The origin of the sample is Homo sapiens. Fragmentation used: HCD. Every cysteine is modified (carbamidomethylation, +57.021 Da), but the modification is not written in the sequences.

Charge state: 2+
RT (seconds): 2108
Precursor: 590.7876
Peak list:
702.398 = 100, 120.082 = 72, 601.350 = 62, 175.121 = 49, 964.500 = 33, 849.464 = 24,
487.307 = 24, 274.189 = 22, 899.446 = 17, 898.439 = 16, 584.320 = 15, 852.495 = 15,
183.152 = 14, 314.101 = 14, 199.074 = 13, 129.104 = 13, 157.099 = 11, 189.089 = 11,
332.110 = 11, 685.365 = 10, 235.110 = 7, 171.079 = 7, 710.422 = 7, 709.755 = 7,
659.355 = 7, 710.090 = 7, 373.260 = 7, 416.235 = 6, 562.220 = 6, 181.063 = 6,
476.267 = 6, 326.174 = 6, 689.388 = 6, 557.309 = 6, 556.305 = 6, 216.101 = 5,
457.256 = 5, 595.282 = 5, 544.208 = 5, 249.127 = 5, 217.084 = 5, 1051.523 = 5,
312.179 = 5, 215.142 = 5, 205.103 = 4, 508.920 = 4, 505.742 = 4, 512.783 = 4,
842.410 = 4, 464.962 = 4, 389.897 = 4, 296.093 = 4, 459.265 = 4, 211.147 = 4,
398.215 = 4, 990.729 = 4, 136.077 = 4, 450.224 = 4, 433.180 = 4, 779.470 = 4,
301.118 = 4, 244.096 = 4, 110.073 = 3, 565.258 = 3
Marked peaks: 175.121 = y(1) +R, 274.189 = y(2) +V, 373.260 = y(3) +V, 487.307 = y(4) +N, 601.350 = y(5) +N, 702.398 = y(6) +T, 849.464 = y(7) +F, 964.500 = y(8) +D, 1051.523 = y(9) +S, 217.084 = b(2) +ES, 332.110 = b(3) +D, 584.320 = y(5)-NH3, 685.365 = y(6)-NH3, 416.235 = y(7)-H2O^2+, 199.074 = b(2)-H2O, 314.101 = b(3)-H2O, 562.220 = b(5)-H2O, 189.089 = a(2), 216.101 = internal TN, 249.127 = internal FT, 120.082 = Imm-F
Proposed sequence: ESDFTNNVVR
Assignment confidence: confident, 99%
Mods: none
Calculated monoisotopic mass: 1179.5520 Da
Precursor error: +7.3 ppm
Intensity explained: 65%
Backbone bonds with an ion: 9 of 9